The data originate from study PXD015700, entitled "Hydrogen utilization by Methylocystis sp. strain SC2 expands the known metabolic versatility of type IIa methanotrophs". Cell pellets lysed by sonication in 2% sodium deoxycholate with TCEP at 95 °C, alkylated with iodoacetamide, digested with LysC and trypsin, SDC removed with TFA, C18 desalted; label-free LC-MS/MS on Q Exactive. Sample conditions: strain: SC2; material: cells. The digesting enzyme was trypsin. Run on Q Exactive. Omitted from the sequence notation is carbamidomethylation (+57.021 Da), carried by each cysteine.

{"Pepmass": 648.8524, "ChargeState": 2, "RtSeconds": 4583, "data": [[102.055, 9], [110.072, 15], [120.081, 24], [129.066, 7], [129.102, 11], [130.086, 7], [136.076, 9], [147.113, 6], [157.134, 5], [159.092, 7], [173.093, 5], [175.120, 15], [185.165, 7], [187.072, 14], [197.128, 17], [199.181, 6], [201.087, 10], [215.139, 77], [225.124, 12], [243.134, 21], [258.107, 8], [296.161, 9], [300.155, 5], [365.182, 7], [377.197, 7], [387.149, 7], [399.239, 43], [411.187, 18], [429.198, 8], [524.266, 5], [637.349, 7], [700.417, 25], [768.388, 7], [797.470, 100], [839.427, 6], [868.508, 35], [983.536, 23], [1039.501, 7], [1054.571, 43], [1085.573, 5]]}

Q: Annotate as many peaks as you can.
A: y7+ at 797.470, a2+ at 215.139, y7++ at 399.239, y10+ at 1054.571, y8+ at 868.508, y6+ at 700.417, y9+ at 983.536, b2+ at 243.134, b4-H2O+ at 411.187, y1+ at 175.120, int(AD) at 187.072, b2-H2O+ at 225.124, a1+ at 102.055, b3-H2O+ at 296.161, b4+ at 429.198, int(ADA) at 258.107, y3+ at 377.197, int(IAD) at 300.155

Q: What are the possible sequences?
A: EIADAPPLIAMR
Reliability: confident, 99%
Likely also present: EEAEAMIMFAR (2+, m/z 649.30): y4+ at 524.266, y5+ at 637.349, y6+ at 768.388, y7+ at 839.427, y9+ at 1039.501